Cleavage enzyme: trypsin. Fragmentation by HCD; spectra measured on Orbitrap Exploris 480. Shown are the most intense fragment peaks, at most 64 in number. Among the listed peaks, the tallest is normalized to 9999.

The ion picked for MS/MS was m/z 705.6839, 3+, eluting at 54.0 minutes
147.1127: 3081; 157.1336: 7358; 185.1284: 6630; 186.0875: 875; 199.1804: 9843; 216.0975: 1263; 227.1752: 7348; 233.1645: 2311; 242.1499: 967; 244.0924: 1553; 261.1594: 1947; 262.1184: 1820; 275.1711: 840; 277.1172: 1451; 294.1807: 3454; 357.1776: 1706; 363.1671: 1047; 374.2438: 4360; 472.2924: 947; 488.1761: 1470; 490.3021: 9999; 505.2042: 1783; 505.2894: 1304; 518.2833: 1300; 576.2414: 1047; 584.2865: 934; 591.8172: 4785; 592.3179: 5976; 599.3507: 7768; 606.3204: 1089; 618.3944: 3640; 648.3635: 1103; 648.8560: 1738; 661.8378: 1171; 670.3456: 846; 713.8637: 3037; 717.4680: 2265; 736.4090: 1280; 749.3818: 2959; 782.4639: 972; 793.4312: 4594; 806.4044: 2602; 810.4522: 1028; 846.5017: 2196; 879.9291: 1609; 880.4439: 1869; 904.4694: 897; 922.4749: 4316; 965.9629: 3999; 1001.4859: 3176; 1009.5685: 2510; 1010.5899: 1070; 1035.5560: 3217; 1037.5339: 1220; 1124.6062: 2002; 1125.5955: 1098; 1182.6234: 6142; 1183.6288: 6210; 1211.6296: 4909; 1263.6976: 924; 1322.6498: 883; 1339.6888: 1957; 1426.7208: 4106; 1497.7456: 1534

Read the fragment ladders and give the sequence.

Precursor record: m/z 705.6839 | charge 3+ | neutral mass 2114.030 Da.

y fragments, read from the C-terminus, starting with one water and one proton (19.018):
y1 147.1127: +128.0949 = K
y2 294.1807: +147.0680 = F
y4 490.3021: +196.1214 = a gap consistent with P + V
y5 618.3944: +128.0923 = K
y6 717.4680: +99.0736 = V
y7 846.5017: +129.0337 = E
y8 1009.5685: +163.0668 = Y
y9 1124.6062: +115.0377 = D
y10 1211.6296: +87.0234 = S
y11 1339.6888: +128.0592 = Q
y12 1426.7208: +87.0320 = S
y13 1497.7456: +71.0248 = A
Taking the last y ion from MH+ leaves 617.29 = a stretch that the mass alone does not identify

Reading from the N-terminal end, the b series starts at a proton (1.007):
b2 185.1284: +184.1211 = a gap consistent with A + L/I
b3 242.1499: +57.0215 = G
b4 357.1776: +115.0277 = D

The complement of y 1497.7456 lies 261.12 from b 357.1776: a gap consistent with F + N

What the steps support is (184.1211 Da)GD(261.12 Da)ASQSDYEVK(196.1214 Da)FK; they leave the rest open.

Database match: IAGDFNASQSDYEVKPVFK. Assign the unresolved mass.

184.1211 Da is IA, whose residues add up to 184.121.
261.12 Da is FN, whose residues add up to 261.111.
196.1214 Da is PV, whose residues add up to 196.121.
The peptide's calculated mass is 2114.032 Da.

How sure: confident, 99%
Assigned peaks: {"147.1127": "y1", "157.1336": "a2", "185.1284": "b2", "186.0875": "int. NA", "216.0975": "int. SQ", "242.1499": "b3", "244.0924": "int. AGD", "262.1184": "int. FN", "294.1807": "y2", "357.1776": "b4", "472.2924": "y4-H2O", "490.3021": "y4", "505.2894": "y8 2+", "606.3204": "y10 2+", "618.3944": "y5", "661.8378": "y11-NH3 2+", "670.3456": "y11 2+", "713.8637": "y12 2+", "717.4680": "y6", "749.3818": "y13 2+", "806.4044": "y14 2+", "846.5017": "y7", "965.9629": "y17 2+", "1001.4859": "y18 2+", "1009.5685": "y8", "1124.6062": "y9", "1211.6296": "y10", "1339.6888": "y11", "1426.7208": "y12", "1497.7456": "y13"}
Probably mixed in: IIFLEGHPNLQK [z=2] - b2 227.1752, y2 275.1711, b3 374.2438, y5 599.3507, y6 736.4090, y7 793.4312, b7 810.4522, y8 922.4749, y9 1035.5560, y10 1182.6234